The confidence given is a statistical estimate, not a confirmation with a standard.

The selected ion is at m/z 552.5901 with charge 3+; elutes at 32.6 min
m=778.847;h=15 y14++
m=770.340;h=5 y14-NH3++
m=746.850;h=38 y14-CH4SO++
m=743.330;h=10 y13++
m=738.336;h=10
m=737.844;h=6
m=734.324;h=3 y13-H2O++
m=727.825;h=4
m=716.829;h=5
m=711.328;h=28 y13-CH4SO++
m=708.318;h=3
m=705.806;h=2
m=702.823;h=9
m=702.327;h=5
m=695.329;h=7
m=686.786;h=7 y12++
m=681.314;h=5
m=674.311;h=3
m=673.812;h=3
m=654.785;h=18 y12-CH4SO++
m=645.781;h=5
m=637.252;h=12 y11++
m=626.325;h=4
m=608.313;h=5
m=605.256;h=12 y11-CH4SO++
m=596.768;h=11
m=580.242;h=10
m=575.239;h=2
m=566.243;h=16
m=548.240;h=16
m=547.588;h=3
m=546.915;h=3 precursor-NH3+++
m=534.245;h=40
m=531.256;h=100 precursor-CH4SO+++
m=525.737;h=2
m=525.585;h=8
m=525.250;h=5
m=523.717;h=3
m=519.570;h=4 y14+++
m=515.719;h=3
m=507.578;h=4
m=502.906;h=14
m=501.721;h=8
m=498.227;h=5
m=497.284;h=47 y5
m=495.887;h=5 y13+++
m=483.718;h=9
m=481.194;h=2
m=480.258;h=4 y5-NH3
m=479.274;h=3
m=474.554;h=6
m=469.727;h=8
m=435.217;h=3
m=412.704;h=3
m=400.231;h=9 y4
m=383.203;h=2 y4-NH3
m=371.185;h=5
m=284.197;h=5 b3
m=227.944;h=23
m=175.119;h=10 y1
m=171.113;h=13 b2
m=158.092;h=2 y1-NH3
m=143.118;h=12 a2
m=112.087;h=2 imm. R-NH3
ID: VALVYGQM[+15.9949]NEPPGAR with a calcium ion in place of two protons (+37.947 Da) (unlocalised)
How sure: 90%
Alternative assignments: none found
Precursor neutral mass: 1654.748 Da

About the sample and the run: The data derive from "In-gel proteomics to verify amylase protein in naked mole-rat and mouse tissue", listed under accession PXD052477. The study's record names Mus musculus and Heterocephalus glaber. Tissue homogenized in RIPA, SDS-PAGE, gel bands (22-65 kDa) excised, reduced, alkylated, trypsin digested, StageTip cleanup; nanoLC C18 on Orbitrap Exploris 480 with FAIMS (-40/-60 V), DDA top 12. Experimental condition: extract: in-gel tryptic digest. The protein sample was treated with trypsin for digestion. Peptides were fragmented with HCD and the spectra were recorded on Orbitrap Exploris 480.